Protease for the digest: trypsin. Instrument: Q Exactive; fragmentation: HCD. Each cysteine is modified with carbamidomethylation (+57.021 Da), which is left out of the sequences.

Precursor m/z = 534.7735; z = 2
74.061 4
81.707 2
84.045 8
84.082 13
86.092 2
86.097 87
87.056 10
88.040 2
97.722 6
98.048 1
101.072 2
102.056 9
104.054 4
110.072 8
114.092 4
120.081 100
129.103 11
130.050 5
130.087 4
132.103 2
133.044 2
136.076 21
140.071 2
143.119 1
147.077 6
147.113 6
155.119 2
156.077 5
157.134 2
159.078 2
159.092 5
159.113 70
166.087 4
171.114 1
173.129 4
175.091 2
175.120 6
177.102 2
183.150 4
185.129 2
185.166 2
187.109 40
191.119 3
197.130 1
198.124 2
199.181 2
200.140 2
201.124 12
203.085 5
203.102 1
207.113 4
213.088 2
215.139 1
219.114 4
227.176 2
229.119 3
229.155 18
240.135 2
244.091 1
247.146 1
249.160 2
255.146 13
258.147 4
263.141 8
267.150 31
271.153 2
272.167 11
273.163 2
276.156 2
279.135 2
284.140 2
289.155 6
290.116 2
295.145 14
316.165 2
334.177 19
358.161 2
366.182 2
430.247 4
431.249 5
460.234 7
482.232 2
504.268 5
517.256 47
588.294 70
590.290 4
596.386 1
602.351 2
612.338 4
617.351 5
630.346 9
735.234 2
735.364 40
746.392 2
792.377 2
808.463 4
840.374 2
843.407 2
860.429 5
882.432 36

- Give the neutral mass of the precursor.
  It is 1067.532 Da, since (m/z − 1.00728) × 2 gives that value.

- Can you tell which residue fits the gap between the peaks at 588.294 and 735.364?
  With a residue mass of 147.068, phenylalanine (F) matches the gap of 147.070.

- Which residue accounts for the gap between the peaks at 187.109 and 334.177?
  The peaks are 147.068 apart, matching phenylalanine (F) with residue mass 147.068.

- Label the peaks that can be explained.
  175.120 (y1), 460.234 (y4), 517.256 (y5), 588.294 (y6), 735.364 (y7), 882.432 (y8), 187.109 (b2), 334.177 (b3), 255.146 (y2-NH3), 316.165 (b3-H2O), 159.113 (a2), 191.119 (internal-FA-CO), 219.114 (internal-FA), 247.146 (internal-VF), 267.150 (internal-FF-CO), 295.145 (internal-FF), 366.182 (internal-FFA), 104.054 (imm(M)), 120.081 (imm(F))

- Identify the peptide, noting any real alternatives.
  SVFFAGGMPR, probability 0.99

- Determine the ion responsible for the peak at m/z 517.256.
  mz=517.256; ion=y5; description=the last 5 residues (GGMPR), charge 1+

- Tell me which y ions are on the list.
  y1, y4, y5, y6, y7 and y8.